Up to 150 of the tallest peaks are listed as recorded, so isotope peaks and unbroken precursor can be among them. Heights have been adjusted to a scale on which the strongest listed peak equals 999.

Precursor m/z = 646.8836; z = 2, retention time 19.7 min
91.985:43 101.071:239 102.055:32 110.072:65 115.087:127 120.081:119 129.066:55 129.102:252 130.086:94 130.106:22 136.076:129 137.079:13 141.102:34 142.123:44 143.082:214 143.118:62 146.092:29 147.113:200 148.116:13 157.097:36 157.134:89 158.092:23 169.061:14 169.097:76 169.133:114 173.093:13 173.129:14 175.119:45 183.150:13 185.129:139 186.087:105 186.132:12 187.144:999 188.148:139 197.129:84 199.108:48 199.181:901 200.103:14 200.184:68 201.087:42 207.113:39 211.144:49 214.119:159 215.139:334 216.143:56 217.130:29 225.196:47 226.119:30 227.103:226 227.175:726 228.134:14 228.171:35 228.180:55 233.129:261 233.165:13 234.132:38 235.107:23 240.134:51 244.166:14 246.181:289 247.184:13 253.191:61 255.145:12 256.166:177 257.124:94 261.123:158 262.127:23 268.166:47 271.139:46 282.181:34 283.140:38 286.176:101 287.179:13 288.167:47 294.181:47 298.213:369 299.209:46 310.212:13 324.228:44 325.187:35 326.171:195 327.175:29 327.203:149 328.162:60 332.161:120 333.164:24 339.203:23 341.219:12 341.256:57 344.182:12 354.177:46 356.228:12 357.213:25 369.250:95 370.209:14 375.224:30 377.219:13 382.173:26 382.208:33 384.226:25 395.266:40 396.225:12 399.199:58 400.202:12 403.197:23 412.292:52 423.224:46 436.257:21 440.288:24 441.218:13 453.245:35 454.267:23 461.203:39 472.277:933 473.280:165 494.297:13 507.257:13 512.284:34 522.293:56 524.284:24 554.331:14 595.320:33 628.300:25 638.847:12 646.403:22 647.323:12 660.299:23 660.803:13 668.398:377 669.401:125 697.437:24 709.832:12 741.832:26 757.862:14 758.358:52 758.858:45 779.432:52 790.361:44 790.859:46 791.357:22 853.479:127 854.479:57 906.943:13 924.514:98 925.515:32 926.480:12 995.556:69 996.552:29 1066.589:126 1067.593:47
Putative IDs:
* LLAAAGQPVPEVK: 0.99
Modified residues: none | Chemical formula: C59H101N15O17 | Calculated mass: 1291.7500 Da | Intensity explained: 55% | Cleavages seen: 9 of 12 | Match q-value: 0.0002 | Taxon: Vibrio anguillarum | Neutral mass: 1291.753 Da | Residues whose order the peaks leave open: G6-Q7, P8-V9
Interpreted peaks: 101.071 immonium Q | 102.055 immonium E | 129.102 y1-H2O | 130.086 y1-NH3 | 130.106 y1-H2O isotope | 147.113 y1 | 148.116 y1 isotope | 199.181 a2 | 200.103 internal AAG | 200.184 a2 isotope | 214.119 internal AAA | 227.175 b2 | 228.171 y2-H2O | 228.180 b2 isotope | 246.181 y2 | 247.184 y2 isotope | 256.166 internal LAA | 257.124 internal AGQ | 271.139 internal AAAG | 283.140 internal GQP | 294.181 internal PVP | 298.213 b3 | 325.187 internal QPV | 326.171 internal VPE | 327.175 internal VPE isotope | 327.203 internal LAAA | 328.162 internal AAGQ | 341.256 a4 | 354.177 internal AGQP | 357.213 y3-H2O | 369.250 b4 | 375.224 y3 | 382.208 internal GQPV | 412.292 a5 | 423.224 internal PVPE | 440.288 b5 | 454.267 y4-H2O | 472.277 y4 | 473.280 y4 isotope | 522.293 internal PVPEV | 668.398 y6 | 669.401 y6 isotope | 779.432 y7-NH3 | 853.479 y8 | 854.479 y8 isotope | 924.514 y9 | 925.515 y9 isotope | 995.556 y10 | 996.552 y10 isotope | 1066.589 y11 | 1067.593 y11 isotope

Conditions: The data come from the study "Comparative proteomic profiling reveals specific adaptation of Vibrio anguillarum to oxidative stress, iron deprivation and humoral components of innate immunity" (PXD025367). The sample was taken from Vibrio anguillarum. The peptides come from proteins digested with trypsin. Precursors were fragmented using HCD; instrument: Q Exactive.